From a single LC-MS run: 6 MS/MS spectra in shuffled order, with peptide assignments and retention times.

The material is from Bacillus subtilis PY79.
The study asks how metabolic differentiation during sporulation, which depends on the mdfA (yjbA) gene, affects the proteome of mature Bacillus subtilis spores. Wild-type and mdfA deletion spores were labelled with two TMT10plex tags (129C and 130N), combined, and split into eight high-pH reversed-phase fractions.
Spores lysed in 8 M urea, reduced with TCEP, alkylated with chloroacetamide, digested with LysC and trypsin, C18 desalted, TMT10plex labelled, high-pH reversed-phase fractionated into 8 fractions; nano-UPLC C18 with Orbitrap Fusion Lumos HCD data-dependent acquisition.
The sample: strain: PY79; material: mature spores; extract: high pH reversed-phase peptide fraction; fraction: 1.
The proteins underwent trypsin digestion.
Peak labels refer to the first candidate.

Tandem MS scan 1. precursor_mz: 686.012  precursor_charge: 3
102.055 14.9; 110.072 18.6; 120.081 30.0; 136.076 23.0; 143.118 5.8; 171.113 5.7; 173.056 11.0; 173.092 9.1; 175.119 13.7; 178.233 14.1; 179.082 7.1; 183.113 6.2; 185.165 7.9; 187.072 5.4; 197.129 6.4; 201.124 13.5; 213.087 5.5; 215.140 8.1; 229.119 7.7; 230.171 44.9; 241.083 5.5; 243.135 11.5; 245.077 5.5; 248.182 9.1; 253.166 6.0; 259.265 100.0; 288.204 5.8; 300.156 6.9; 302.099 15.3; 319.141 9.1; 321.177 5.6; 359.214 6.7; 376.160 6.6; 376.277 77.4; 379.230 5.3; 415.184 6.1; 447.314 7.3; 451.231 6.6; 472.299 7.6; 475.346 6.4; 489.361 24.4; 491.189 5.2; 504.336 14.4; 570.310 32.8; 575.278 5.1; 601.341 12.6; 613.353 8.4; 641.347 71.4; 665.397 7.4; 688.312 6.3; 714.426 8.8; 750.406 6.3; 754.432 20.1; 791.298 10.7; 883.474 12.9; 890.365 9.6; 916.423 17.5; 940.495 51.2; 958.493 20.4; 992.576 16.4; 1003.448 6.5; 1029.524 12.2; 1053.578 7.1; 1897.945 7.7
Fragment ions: 319.141 y2, 376.160 y3, 491.189 y4, 791.298 y7, 890.365 y8, 1003.448 y9, 570.310 b4, 641.347 b5, 754.432 b6, 883.474 b7, 940.495 b8, 1053.578 b9, 613.353 a5, 300.156 int(IEG), 102.055 immonium E, 110.072 immonium H, 136.076 immonium Y, 230.171 cleaved tag
Interpretation: [+229.1629]-GGPEAIEGILVDNADGHY (prob. 0.99)
Recorded at 80.7 min

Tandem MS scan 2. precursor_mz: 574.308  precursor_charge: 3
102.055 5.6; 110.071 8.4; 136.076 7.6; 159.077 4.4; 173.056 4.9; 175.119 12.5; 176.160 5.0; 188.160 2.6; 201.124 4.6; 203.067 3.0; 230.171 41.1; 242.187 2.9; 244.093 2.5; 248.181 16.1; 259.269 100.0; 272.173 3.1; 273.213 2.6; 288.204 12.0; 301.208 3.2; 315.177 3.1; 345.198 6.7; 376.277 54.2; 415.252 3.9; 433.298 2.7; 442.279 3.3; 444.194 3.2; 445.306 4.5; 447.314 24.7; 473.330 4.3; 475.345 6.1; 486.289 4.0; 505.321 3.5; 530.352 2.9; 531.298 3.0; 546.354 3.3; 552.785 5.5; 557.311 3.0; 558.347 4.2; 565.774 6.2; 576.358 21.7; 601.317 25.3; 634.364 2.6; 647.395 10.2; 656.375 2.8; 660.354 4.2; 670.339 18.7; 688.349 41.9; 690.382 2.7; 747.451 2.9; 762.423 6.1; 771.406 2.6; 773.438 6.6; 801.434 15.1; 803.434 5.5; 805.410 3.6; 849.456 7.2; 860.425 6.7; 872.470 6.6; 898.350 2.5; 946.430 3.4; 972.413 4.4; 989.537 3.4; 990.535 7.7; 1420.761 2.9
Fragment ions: 376.277 y1, 447.314 y2, 576.358 y3, 647.395 y4, 762.423 y5, 849.456 y6, 301.208 b1, 415.252 b2, 486.289 b3, 601.317 b4, 688.349 b5, 801.434 b6, 872.470 b7, 558.347 y3-H2O, 670.339 b5-H2O, 273.213 a1, 660.354 a5, 773.438 a6, 159.077 int(AS), 201.124 int(SL), 203.067 int(DS), 102.055 immonium E, 230.171 cleaved tag
Interpretation: [+229.1629]-ANADSLASN[+0.9840]AEAK[+229.1629] (prob. 0.99)
Recorded at 34.8 min

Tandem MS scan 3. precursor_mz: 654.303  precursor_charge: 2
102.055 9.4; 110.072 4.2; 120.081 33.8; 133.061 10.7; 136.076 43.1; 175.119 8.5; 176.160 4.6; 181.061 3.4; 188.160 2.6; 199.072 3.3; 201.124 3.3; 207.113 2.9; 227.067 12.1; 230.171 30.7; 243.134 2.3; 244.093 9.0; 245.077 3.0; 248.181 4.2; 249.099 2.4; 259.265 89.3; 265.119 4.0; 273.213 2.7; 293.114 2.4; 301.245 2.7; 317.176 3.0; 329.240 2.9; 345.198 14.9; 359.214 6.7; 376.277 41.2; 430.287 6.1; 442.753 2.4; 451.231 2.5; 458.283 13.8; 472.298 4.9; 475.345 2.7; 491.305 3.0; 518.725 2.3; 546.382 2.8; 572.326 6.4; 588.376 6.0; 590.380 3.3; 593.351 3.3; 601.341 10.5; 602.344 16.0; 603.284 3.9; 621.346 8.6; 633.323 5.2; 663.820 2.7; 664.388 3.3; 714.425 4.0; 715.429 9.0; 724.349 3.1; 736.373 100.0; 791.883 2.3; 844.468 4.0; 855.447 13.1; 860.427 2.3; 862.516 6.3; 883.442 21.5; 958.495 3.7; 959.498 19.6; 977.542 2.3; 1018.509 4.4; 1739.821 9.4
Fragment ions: 133.061 y1, 345.198 b1, 458.283 b2, 621.346 b3, 736.373 b4, 883.442 b5, 244.093 y2-H2O, 245.077 y2-NH3, 430.287 a2, 593.351 a3, 855.447 a5, 102.055 immonium E, 120.081 immonium F, 136.076 immonium Y, 230.171 cleaved tag
Interpretation: [+229.1629]-DLYDFYEN (prob. 0.98)
Recorded at 70.3 min

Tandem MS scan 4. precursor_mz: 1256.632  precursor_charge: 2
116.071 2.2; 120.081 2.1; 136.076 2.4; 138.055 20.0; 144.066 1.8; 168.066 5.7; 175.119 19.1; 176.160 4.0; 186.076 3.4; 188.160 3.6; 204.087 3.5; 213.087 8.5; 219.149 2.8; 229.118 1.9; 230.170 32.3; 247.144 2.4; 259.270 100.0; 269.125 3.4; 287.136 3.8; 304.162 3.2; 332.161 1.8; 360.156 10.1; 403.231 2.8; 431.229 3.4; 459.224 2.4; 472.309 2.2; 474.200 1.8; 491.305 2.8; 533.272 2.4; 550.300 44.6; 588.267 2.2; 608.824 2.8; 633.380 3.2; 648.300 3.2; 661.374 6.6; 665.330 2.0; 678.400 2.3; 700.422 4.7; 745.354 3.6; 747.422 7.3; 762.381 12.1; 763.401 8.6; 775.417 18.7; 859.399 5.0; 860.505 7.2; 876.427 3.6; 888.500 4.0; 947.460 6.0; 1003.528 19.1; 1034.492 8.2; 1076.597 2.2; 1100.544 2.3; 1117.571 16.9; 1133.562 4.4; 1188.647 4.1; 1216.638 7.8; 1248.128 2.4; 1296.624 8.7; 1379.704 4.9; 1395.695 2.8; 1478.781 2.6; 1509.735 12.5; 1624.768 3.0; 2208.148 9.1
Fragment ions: 175.119 y1, 304.162 y2, 403.231 y3, 550.300 y4, 665.330 y5, 762.381 y6, 876.427 y7, 947.460 y8, 1034.492 y9, 1133.562 y10, 1296.624 y11, 1395.695 y12, 1509.735 y13, 1624.768 y14, 661.374 b4, 775.417 b5, 888.500 b6, 1003.528 b7, 1117.571 b8, 1216.638 b9, 1379.704 b10, 1478.781 b11, 287.136 y2-NH3, 533.272 y4-NH3, 648.300 y5-NH3, 745.354 y6-NH3, 859.399 y7-NH3, 1100.544 b8-NH3, 633.380 a4, 747.422 a5, 860.505 a6, 1188.647 a9, 1248.128 parent-NH3++, 213.087 int(PD), 219.149 int(FV-CO), 229.118 int(ID), 247.144 int(FV), 360.156 int(PDF), 459.224 int(PDFV), 472.309 int(K[+229.1629]N), 474.200 int(NPDF), 588.267 int(PDFVE), 700.422 int(DK[+229.1629]NI), 120.081 immonium F, 136.076 immonium Y, 230.170 cleaved tag
Interpretation: STDK[+229.1629]NIDNVYVSANPDFVER (prob. 0.99)
Recorded at 56.1 min

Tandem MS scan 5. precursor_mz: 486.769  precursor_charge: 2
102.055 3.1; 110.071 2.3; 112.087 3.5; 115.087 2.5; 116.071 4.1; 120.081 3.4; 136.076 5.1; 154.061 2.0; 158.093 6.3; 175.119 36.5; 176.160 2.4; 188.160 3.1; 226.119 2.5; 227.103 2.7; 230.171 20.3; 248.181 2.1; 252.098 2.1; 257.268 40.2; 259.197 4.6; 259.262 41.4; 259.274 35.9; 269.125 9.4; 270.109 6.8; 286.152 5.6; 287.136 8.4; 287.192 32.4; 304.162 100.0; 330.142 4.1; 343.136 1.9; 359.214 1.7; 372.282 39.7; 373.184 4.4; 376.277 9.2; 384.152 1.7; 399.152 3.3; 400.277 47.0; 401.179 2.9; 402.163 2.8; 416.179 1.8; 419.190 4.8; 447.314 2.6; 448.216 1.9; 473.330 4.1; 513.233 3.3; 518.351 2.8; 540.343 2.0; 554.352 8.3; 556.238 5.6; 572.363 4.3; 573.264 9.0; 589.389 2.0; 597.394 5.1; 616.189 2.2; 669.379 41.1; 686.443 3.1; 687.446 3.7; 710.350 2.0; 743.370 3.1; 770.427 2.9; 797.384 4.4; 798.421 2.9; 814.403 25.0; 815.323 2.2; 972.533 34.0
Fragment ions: 175.119 y1, 304.162 y2, 419.190 y3, 573.264 y5, 287.136 y5++, 287.192 b1, 400.277 b2, 554.352 b4, 669.379 b5, 798.421 b6, 158.093 y1-NH3, 286.152 y2-H2O, 401.179 y3-H2O, 402.163 y3-NH3, 556.238 y5-NH3, 259.197 a1, 372.282 a2, 770.427 a6, 972.533 parent, 270.109 int(PGN[+0.9840]), 399.152 int(PGN[+0.9840]E), 102.055 immonium E, 112.087 immonium R-NH3, 230.171 cleaved tag
Interpretation: [+229.1629]-GIPGN[+0.9840]ER (prob. 0.98)
Recorded at 20.1 min

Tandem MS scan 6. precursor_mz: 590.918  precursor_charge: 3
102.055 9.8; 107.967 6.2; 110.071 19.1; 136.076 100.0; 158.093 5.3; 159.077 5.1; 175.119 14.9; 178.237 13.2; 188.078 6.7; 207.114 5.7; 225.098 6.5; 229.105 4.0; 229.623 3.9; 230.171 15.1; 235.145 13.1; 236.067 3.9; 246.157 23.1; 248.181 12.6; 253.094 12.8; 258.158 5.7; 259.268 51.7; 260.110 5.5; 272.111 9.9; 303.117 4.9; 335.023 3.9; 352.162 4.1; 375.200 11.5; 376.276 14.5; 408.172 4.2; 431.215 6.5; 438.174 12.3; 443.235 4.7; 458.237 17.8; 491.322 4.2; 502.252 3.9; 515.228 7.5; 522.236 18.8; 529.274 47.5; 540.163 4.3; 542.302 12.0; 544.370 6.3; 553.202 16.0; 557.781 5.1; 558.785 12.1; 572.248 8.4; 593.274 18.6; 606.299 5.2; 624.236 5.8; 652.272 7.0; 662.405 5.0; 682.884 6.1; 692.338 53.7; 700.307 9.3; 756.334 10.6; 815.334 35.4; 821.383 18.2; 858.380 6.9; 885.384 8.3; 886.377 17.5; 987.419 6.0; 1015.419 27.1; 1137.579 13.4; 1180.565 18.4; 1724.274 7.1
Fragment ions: 175.119 y1, 246.157 y2, 375.200 y3, 522.236 y4, 593.274 y5, 756.334 y6, 885.384 y7, 515.228 b4, 572.248 b5, 700.307 b6, 815.334 b7, 408.172 b7++, 886.377 b8, 1015.419 b9, 158.093 y1-NH3, 458.237 y4-CH4SO, 529.274 y5-CH4SO, 692.338 y6-CH4SO, 821.383 y7-CH4SO, 235.145 a2, 858.380 a8, 987.419 a9, 225.098 int(DH-CO), 253.094 int(DH), 352.162 int(VDH), 438.174 int(DHGQ), 102.055 immonium E, 110.071 immonium H, 136.076 immonium Y
Interpretation: YVDHGQDAEYAM[+15.9949]EAR (prob. 0.99)
Recorded at 12.0 min